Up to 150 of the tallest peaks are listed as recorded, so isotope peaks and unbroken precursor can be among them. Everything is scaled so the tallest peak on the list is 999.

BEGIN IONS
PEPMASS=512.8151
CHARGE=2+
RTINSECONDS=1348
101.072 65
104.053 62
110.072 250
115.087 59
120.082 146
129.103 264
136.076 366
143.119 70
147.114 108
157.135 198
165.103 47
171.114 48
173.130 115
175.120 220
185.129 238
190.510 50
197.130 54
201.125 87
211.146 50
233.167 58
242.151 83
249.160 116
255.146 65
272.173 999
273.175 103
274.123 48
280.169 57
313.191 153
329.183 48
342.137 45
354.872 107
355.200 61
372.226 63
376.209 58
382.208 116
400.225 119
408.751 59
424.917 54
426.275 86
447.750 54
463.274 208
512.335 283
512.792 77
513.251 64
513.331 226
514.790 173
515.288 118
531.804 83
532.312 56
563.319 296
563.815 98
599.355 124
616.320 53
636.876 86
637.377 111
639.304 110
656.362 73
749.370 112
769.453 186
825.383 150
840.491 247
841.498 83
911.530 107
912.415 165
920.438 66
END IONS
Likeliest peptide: IAAGLIVDPR
P(correct): 0.99
Other contenders: none
Chemical formula: C46H81N13O13; Precursor error: +7.8 ppm; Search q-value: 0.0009; Species: Acididesulfobacillus acetoxydans; Order not fixed by the main ion series: I6-D8
Peak assignments:
157.135,a2
175.120,y1
185.129,b2
242.151,int. AGL
255.146,y2-NH3
272.173,y2
273.175,y2 M+1
313.191,b4
426.275,b5
447.750,y9-NH3^2
599.355,y5
769.453,y7
840.491,y8
841.498,y8 M+1
911.530,y9

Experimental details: Organism(s): Acididesulfobacillus acetoxydans. Experimental condition: strain: DSM 29876; material: cells; medium: anoxic basal medium with glycerol and yeast extract; time: mid-exponential phase; treatment: nitrate as electron acceptor (20 mM nitrate). enzyme=trypsin. Instrument: Orbitrap Exploris 480 (fragmentation by HCD).